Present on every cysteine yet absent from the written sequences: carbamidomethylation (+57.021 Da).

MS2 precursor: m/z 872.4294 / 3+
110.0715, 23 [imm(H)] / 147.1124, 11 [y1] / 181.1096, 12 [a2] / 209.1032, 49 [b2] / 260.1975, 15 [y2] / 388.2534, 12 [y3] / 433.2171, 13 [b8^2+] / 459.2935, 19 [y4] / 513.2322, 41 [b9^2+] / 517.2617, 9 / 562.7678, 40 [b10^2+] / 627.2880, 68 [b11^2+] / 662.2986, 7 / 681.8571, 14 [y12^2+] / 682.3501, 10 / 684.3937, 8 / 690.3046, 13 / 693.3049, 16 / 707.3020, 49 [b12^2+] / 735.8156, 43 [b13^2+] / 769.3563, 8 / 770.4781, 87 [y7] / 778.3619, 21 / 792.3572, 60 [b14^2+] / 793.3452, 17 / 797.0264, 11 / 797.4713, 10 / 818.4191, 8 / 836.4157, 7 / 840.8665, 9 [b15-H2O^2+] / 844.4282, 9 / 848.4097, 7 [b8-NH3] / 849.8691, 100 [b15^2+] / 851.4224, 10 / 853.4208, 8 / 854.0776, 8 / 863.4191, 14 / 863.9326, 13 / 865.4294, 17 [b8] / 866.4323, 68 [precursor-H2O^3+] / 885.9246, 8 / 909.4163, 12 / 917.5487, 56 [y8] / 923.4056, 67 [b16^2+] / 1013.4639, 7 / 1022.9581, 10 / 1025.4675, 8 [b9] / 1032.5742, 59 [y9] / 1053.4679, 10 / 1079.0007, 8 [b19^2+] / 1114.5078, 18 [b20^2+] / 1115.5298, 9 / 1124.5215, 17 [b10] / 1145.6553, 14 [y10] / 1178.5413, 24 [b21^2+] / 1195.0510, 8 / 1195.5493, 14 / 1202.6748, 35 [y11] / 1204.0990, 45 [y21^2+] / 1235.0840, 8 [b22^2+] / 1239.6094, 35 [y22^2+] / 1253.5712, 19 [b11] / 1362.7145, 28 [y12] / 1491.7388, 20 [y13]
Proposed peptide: HASGRENICVECGLDFPTLAQLK, very strong
Molecular formula: C111H179N33O36S2; Neutral mass: 2614.266 Da; Order not shown by the fragments: S3-I8, P17-L19

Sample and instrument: Experimental condition: run type: standard. Ions fragmented via HCD. These are synthetic peptides, not a digest.